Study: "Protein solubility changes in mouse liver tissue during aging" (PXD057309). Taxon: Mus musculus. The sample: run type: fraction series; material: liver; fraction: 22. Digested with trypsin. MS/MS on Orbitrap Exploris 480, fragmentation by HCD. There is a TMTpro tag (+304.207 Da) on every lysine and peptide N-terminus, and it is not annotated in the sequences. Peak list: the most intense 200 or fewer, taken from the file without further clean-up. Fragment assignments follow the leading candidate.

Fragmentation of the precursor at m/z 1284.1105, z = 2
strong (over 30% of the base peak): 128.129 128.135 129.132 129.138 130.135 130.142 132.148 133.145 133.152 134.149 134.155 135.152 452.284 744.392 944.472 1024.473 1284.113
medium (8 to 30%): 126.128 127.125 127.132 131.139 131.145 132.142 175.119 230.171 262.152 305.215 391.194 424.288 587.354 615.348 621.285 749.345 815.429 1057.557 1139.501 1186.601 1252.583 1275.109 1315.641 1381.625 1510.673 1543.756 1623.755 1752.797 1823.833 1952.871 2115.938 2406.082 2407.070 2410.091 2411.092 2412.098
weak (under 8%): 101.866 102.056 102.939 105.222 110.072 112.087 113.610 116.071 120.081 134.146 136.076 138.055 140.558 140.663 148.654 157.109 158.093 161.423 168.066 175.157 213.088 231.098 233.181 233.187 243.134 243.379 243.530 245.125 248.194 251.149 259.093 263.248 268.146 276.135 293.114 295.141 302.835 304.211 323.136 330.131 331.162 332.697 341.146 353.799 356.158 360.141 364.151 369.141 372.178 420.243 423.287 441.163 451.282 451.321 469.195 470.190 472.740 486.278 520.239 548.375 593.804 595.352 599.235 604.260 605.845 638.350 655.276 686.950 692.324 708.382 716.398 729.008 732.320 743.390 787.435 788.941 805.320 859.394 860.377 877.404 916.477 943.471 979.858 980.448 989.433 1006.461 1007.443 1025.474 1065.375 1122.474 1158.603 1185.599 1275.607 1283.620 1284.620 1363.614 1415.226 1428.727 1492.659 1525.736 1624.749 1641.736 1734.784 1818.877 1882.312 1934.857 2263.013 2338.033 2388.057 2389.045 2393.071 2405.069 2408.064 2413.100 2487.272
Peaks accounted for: 102.056 imm(E), 112.087 imm(R-NH3), 120.081 imm(F), 126.128 reporter ion, 127.125 reporter ion, 127.132 reporter ion, 128.129 reporter ion, 128.135 reporter ion, 129.132 reporter ion, 129.138 reporter ion, 130.135 reporter ion, 130.142 reporter ion, 131.139 reporter ion, 131.145 reporter ion, 132.142 reporter ion, 132.148 reporter ion, 133.145 reporter ion, 133.152 reporter ion, 134.146 reporter ion, 134.149 reporter ion, 134.155 reporter ion, 135.152 reporter ion, 136.076 imm(Y), 157.109 y1-H2O, 158.093 y1-NH3, 175.119 y1, 213.088 int TE-H2O, 231.098 int TE, 243.134 int EL, 245.125 y2-NH3, 259.093 int EE, 262.152 y2, 276.135 int FQ, 293.114 int YE, 305.215 whole tag, 330.131 int EAE, 360.141 int TEE, 364.151 int YEA, 372.178 int ELE, 391.194 y3, 424.288 a1, 452.284 b1, 520.239 y4, 587.354 a2, 604.260 y5-NH3, 615.348 b2, 621.285 y5, 692.324 y6, 716.398 a3, 732.320 y7-NH3, 744.392 b3, 749.345 y7, 787.435 a4, 815.429 b4, 859.394 y8-H2O, 860.377 y8-NH3, 877.404 y8, 916.477 a5, 944.472 b5, 1006.461 y9-H2O, 1007.443 y9-NH3, 1024.473 y9, 1025.474 y9 M+1, 1057.557 b6, 1122.474 y10-NH3, 1139.501 y10, 1158.603 a7, 1186.601 b7, 1252.583 y11, 1275.109 parent-H2O(2+), 1275.607 parent-H2O(2+) M+1, 1284.113 parent(2+), 1284.620 parent(2+) M+1, 1315.641 b8, 1363.614 y12-H2O, 1381.625 y12, 1428.727 b9, 1492.659 y13-H2O, 1510.673 y13, 1525.736 b10-H2O, 1543.756 b10, 1623.755 y14, 1624.749 y14 M+1, 1734.784 y15-H2O, 1752.797 y15, 1818.877 b12, 1823.833 y16, 1934.857 y17-H2O, 1952.871 y17, 2115.938 y18
What it could be:
* FYEAELEELDFQGATEESR [0.99]
Calculated mass: 2566.2036 Da
Explained intensity: 88%
Backbone bonds with an ion: 18 of 18
Measured neutral mass: 2566.206 Da
Order not fixed by the main ion series: none